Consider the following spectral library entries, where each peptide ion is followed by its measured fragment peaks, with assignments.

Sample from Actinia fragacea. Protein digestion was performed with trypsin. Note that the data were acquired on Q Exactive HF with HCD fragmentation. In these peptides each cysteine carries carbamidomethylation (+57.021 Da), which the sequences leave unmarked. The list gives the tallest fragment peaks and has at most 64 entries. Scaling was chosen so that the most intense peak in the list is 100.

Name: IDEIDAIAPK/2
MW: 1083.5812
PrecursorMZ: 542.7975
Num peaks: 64
101.071 7
102.055 18 immonium E
104.053 7
110.071 16
120.081 19
129.065 5
129.102 29 y1-H2O+
130.064 9
130.086 9 y1-NH3+
136.075 16
147.112 25 y1+
157.060 10
157.133 9
159.091 8
175.118 9
183.112 25
197.128 16
201.122 61 a2+
210.014 9
211.144 5
215.138 25 EI-CO internal
217.081 5 DE-CO internal
226.154 12 y2-H2O+
229.117 81 b2+
229.154 5
243.133 8 EI internal
244.165 100 y2+
245.076 23 DE internal
270.123 7
272.172 8
298.118 5
300.154 23 IDA internal
315.201 68 y3+
330.164 7 a3+
340.149 11 b3-H2O+
357.709 8
358.159 36 b3+
371.191 14 DAIA internal
411.186 9
425.237 6
428.286 11 y4+
429.196 19 EIDA internal
431.139 6
473.186 7 DEID internal
499.320 21 y5+
500.231 9
515.269 14
579.267 6
580.269 6
614.348 49 y6+
615.257 7
629.312 11 a6+
657.305 10 b6+
714.412 14
727.431 28 y7+
728.342 6
730.356 10
767.348 8
768.349 18
838.458 5 y8-H2O+
843.443 13
856.473 44 y8+
858.495 6
971.500 67 y9+
Confidence: 99%

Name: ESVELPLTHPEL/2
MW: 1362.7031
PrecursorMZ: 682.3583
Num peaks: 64
101.071 6
102.055 23 a1+
110.071 11 immonium H
116.070 4
120.080 17
129.102 9
133.042 6
136.075 9
147.112 5
159.091 10
159.112 5 SV-CO internal
171.075 5
175.118 6
187.107 6 SV internal
189.086 7 a2+
199.070 26 b2-H2O+
201.122 13 VE-CO internal
210.220 9
211.143 6 LP internal
215.138 11 LT internal
217.081 20 b2+
227.101 8 PE internal
229.117 33 VE internal
243.108 6
243.133 11 y2-H2O+
245.075 8
252.133 11
263.138 6
270.143 11
279.132 8
280.128 14
288.202 6
298.138 39 b3-H2O+
316.148 17 b3+
342.200 6 VEL internal
358.195 23 y3+
380.190 8
403.721 10 y7++
421.253 14
427.180 22 b4-H2O+
431.238 9
445.190 14 b4+
449.248 43 PLTH internal
477.242 11 y4-H2O+
495.254 12 y4+
506.294 5
562.332 8
596.301 9 y5+
607.341 5
673.361 7
674.340 6
691.371 6 y6-H2O+
706.406 7
709.384 5 y6+
762.444 7
788.422 7 y7-H2O+
806.435 100 y7+
830.492 6
835.424 6
844.445 7
919.520 18 y8+
1007.506 7
1048.558 15 y9+
1066.555 6
Confidence: 99%